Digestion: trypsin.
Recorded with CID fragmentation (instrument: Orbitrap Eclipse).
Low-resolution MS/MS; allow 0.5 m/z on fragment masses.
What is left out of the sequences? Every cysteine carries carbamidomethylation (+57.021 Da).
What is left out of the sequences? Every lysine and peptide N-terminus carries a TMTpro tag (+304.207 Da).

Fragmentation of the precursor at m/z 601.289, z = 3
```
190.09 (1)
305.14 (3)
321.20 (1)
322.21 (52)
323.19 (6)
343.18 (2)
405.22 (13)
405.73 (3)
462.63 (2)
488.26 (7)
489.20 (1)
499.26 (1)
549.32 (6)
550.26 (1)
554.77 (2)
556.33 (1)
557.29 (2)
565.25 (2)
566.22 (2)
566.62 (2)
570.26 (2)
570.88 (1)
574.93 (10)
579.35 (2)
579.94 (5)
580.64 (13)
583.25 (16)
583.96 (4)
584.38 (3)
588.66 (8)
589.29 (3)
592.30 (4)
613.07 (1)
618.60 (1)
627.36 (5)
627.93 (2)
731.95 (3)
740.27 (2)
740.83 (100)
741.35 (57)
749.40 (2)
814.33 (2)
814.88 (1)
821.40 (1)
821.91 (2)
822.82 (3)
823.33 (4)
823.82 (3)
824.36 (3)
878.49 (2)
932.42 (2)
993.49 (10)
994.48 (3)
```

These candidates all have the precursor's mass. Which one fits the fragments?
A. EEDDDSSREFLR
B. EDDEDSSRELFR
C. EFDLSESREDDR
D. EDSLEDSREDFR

Best fit: D

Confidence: high, 99%
Ions assigned:
* 305.14 = y2-NH3
* 322.21 = y2
* 405.22 = y6^2
* 488.26 = b6-H2O^2
* 549.32 = b2
* 550.26 = b2 13C
* 574.93 = y9-H2O^2
* 583.96 = y9^2
* 627.36 = y10^2
* 731.95 = b10-H2O^2
* 740.83 = b10^2
* 993.49 = b6
* 994.48 = b6 13C